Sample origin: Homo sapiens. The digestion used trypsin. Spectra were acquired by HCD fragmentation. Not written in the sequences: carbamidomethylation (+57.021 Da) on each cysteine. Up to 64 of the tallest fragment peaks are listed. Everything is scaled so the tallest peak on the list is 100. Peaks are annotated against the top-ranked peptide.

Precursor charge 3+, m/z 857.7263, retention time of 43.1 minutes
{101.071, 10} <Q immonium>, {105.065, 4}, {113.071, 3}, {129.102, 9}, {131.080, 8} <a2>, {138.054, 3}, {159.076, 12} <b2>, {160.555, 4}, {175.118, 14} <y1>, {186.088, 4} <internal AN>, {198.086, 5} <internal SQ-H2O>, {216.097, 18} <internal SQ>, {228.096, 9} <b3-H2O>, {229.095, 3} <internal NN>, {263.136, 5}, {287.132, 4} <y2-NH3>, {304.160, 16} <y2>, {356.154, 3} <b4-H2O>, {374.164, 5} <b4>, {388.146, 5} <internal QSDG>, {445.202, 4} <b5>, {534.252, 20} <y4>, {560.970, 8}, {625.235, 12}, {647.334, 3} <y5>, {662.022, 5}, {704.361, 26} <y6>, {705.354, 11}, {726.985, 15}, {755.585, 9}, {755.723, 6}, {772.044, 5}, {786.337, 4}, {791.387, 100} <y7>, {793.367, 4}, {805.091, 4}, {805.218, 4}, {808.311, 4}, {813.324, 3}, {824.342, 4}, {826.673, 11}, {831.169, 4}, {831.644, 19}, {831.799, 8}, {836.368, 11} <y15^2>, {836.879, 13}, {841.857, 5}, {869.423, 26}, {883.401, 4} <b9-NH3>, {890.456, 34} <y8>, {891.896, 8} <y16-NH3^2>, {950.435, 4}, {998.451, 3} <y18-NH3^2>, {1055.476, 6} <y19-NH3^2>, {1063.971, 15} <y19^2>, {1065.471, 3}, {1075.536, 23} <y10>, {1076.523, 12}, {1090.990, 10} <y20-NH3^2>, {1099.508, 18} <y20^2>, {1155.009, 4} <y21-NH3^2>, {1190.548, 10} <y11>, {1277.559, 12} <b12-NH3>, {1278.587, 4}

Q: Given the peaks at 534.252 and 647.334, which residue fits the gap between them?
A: Here the gap is 113.082, a match for leucine or isoleucine (L/I) with its residue mass of 113.084.

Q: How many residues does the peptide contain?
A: Number of residues: 24.

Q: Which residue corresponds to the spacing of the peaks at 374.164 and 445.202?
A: Gap 71.038: alanine (A), residue mass 71.037.

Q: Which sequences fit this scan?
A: ASSQANNVQHEQSDGQVSGLTEER (confident)

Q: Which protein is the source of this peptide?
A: Testis-specific expressed protein 55 (TEX55, Q96M34), residues 118 to 141.

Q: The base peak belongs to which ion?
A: Peak m/z 791.387 -> y7: the last 7 residues (SGLTEER), charge 1+.

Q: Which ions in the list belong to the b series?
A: b2, b4 and b5.